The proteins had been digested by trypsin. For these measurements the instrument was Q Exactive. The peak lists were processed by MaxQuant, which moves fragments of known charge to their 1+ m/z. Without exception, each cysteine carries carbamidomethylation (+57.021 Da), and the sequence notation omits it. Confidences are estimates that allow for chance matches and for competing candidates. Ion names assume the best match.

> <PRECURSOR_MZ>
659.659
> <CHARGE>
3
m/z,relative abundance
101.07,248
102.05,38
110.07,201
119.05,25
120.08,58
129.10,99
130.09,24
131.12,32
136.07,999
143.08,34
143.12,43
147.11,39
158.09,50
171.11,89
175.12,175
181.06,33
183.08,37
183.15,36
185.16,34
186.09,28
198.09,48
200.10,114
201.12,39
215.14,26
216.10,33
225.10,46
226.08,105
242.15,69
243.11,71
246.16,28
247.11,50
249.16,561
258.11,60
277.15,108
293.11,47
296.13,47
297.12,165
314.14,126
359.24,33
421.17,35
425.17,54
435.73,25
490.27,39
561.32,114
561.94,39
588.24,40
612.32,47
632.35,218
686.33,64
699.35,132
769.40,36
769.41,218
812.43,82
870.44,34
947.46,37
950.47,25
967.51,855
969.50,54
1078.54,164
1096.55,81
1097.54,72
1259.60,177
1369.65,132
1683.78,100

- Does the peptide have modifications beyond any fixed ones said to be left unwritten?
  Nope.

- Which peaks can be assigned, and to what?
  175.12 y1 +R, 246.16 y2 +A, 359.24 y3 +L, 490.27 y4 +M, 561.32 y5 +A, 632.35 y6 +A, 769.41 y7 +H, 870.44 y8 +T, 435.73 y8^2, 967.51 y9 +P, 1096.55 y10 +E, 1259.60 y11 +Y, 277.15 b2 +YL, 158.09 y1-NH3, 950.47 y9-NH3, 1078.54 y10-H2O, 1369.65 y12-H2O, 1683.78 y15-NH3, 249.16 a2, 143.08 int. AA, 186.09 int. NA, 200.10 int. AQ, 242.15 int. LQ, 293.11 int. YE, 314.14 int. QNA, 421.17 int. QYE, 101.07 immonium Q, 102.05 immonium E, 110.07 immonium H, 136.07 immonium Y

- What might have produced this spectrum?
  YLQNAQYEPTHAAMLAR
Certainty: 0.99